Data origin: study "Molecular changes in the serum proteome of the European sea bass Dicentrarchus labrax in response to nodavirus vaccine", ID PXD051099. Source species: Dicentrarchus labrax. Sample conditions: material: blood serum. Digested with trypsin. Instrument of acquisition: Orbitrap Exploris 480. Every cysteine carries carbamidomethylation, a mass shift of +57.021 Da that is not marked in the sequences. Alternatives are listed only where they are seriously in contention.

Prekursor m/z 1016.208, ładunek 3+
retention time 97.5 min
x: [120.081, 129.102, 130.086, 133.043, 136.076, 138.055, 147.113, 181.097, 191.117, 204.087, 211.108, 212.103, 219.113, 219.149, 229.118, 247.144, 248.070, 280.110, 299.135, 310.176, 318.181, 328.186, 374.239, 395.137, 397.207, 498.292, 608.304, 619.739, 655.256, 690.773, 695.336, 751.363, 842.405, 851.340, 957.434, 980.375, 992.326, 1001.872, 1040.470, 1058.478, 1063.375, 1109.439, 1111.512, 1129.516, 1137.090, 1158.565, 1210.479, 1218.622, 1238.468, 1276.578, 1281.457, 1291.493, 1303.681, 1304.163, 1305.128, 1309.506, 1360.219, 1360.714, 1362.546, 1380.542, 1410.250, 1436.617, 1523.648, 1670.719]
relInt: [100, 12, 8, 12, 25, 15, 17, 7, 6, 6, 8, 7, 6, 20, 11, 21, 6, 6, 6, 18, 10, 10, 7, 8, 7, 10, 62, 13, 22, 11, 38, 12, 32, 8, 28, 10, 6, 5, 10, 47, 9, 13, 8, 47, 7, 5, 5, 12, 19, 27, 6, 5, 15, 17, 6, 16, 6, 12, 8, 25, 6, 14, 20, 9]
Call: [Delta:H(2)C(2)]-TTVLGLYGHYIRPQVGNYLSDAIDNIK
Match probability: 0.30
Labelled peaks: y1-H2O (129.102), y1-NH3 (130.086), Y immonium (136.076), y1 (147.113), b2-H2O (211.108), b2 (229.118), b3-H2O (310.176), b3 (328.186), y3 (374.239), b5 (498.292), y20^2 (1137.090), y21^2 (1218.622), y23^2 (1303.681), y24^2 (1360.219), y24^2 isotope (1360.714)